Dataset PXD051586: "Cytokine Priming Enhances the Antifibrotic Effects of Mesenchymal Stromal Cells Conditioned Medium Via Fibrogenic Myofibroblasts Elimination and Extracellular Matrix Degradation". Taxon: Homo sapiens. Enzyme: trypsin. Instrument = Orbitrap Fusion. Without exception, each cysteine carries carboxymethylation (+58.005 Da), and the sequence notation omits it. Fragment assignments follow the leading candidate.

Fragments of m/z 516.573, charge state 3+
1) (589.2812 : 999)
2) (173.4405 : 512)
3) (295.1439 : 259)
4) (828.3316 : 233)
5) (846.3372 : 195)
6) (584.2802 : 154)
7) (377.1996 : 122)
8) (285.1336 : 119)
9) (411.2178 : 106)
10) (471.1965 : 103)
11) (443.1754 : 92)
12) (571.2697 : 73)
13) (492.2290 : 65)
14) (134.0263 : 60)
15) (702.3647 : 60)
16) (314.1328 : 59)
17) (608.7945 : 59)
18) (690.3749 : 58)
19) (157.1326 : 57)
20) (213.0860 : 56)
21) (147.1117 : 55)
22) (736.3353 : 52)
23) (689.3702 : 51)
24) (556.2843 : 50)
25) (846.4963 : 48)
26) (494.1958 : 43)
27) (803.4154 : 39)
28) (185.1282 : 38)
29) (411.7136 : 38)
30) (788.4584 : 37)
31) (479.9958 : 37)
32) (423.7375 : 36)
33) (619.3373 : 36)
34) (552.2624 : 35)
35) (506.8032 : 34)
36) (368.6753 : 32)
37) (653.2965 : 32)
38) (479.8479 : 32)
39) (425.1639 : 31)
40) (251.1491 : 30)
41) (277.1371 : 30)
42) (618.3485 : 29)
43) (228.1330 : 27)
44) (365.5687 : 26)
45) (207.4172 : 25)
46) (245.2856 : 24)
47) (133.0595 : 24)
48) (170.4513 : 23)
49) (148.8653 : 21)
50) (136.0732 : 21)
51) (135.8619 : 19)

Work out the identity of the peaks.
147.1117 = y1 +K, 377.1996 = y3 +TE, 492.2290 = y4 +D, 589.2812 = y5 +P, 295.1439 = y5++, 702.3647 = y6 +L, 803.4154 = y7 +T, 285.1336 = b2 +FH, 471.1965 = b4 +AD, 584.2802 = b5 +I, 846.3372 = b7 +CT, 571.2697 = y5-H2O, 828.3316 = b7-H2O, 556.2843 = a5, 213.0860 = internal PD, 314.1328 = internal PDT, 443.1754 = internal PDTE

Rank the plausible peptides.
FHADICTLPDTEK [very high, 99%]

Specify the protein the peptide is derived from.
Albumin (ALB, P02769, Bos taurus), residues 532 to 544.

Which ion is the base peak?
The ion y5 gives the peak at m/z 589.2812; it corresponds to the last 5 residues (PDTEK), charge 1+.

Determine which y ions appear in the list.
y1, y3, y4, y5, y6 and y7.